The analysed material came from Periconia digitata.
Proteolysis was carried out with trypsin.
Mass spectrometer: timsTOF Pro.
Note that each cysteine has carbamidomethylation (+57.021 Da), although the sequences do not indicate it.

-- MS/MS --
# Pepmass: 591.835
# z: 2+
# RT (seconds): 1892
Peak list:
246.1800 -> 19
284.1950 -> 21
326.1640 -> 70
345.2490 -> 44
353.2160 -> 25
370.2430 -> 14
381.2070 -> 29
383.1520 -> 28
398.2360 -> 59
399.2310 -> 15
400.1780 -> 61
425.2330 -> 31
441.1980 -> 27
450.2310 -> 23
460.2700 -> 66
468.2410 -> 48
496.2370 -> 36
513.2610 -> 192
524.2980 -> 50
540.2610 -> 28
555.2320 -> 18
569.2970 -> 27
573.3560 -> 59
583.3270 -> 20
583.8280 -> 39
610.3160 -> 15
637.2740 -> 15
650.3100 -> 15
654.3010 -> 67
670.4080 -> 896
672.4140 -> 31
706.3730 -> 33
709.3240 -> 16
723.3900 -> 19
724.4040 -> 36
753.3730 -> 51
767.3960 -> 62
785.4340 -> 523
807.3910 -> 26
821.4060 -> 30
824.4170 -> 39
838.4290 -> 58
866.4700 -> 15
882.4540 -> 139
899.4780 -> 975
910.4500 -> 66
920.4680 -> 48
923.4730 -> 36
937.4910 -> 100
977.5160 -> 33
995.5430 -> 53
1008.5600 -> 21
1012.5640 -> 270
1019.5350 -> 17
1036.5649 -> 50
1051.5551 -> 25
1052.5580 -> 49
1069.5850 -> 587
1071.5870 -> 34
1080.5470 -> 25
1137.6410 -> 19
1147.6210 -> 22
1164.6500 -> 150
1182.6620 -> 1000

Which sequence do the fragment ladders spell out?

The precursor ion at m/z 591.835 carries charge 2+, so its neutral mass is 1181.655 Da.

y ladder, starting at 19.018 for water plus a proton, read from the C-terminus:
y2 246.1800: +227.1622 = perhaps K + V (order unknown)
y3 345.2490: +99.0690 = V
y4 460.2700: +115.0210 = D
y5 573.3560: +113.0860 = L/I
y6 670.4080: +97.0520 = P
y7 785.4340: +115.0260 = D
y8 899.4780: +114.0440 = N
y9 1012.5640: +113.0860 = L/I
y10 1069.5850: +57.0210 = G
Remainder from the last y ion to MH+: 113.08 = L/I

From the N-terminus, the b series, with one proton (1.007) as its origin:
b? 284.1950: +283.1877 = a gap that this step does not resolve
b? 398.2360: +114.0410 = N
b? 513.2610: +115.0250 = D
b? 610.3160: +97.0550 = P
b? 723.3900: +113.0740 = L/I
b? 838.4290: +115.0390 = D
b? 937.4910: +99.0620 = V
b? 1036.5649: +99.0739 = V
From: last b ion; to: whole peptide (MH+ - H2O); difference: 128.09 = K

The peptide matched here is LGLNDPIDVVK; its mass is calculated as 1181.666 Da. Caveat: nothing in these steps tells L from I.

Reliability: confident
Labelled peaks:
mz,ion
1182.6620,precursor
899.4780,y8
670.4080,y6
1069.5850,y10
785.4340,y7
1012.5640,y9
513.2610,b5
882.4540,y8-NH3
937.4910,b9
460.2700,y4
400.1780,internal GLND
398.2360,b4
573.3560,y5
838.4290,b8
995.5430,y9-NH3
1036.5649,b10
1052.5580,y10-NH3
920.4680,b9-NH3
345.2490,y3
496.2370,b5-NH3
706.3730,b7-NH3
821.4060,b8-NH3
381.2070,b4-NH3
441.1980,internal DPID
1051.5551,y10-H2O
284.1950,b3
1008.5600,a10
583.3270,precursor-NH3++
723.3900,b7
246.1800,y2
1019.5350,b10-NH3
610.3160,b6
370.2430,a4